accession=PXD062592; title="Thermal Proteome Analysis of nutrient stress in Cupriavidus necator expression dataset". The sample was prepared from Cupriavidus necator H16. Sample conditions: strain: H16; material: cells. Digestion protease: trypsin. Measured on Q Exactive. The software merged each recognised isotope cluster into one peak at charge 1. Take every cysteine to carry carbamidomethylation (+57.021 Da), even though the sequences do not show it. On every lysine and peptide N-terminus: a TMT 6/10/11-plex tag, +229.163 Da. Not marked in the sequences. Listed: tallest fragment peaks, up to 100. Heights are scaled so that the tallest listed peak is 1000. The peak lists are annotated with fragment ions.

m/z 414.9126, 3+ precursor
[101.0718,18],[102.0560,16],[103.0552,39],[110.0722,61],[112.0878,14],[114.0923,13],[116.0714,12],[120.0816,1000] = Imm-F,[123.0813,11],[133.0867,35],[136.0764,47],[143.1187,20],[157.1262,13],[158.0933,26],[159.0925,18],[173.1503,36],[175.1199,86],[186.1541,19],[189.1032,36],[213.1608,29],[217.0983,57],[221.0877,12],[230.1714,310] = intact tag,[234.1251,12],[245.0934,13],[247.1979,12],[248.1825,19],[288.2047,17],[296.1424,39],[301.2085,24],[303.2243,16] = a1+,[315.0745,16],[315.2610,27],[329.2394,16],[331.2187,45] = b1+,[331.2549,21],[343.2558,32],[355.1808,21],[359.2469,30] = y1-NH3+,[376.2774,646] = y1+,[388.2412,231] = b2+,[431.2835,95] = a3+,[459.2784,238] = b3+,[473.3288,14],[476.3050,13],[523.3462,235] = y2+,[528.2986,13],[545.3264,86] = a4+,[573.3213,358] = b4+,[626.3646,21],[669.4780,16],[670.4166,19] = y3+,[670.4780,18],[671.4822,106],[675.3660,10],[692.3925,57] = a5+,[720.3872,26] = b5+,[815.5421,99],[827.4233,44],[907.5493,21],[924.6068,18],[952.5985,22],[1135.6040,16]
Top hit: TGANFFK
Certainty: 98%
Modifications: only the fixed ones
Calculated mass: 1241.7174 Da
Explained intensity: 72%
Cleavages seen: 6 of 6
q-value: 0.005
Source protein: Elongation factor G (fusA, Q0K611)
Protein positions: 147-153
Species: Cupriavidus necator